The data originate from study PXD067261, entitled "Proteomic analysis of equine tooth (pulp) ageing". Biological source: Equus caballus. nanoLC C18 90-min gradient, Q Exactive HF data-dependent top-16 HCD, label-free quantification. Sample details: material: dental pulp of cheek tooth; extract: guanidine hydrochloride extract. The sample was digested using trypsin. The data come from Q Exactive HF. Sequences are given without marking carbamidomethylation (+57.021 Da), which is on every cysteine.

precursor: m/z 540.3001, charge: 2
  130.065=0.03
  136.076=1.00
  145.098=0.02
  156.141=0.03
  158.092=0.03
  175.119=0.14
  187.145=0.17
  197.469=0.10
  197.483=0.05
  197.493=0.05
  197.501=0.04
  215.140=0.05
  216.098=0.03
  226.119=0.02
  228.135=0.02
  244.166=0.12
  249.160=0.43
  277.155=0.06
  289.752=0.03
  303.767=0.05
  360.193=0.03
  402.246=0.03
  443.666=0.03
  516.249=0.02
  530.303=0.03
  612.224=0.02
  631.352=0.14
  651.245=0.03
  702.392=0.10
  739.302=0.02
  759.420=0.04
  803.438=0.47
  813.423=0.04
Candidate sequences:
1) YLTATQNLR	confident, 99%
Modifications: none | Formula: C47H78N14O15 | Calculated monoisotopic mass: 1078.5771 Da | Precursor error: +7.9 ppm | Matched intensity: 78% | Bonds covered: 6 of 8 | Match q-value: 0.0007 | Order not shown by the fragments: Y1-L2, N7-L8
Peak labels: 136.076 imm Y, 803.438 y7, 249.160 a2, 187.145 int(LT-CO), 631.352 y5, 175.119 y1, 702.392 y6, 277.155 b2, 215.140 int(LT), 402.246 y3, 360.193 b3-H2O, 530.303 y4, 158.092 y1-NH3, 228.135 int(NL)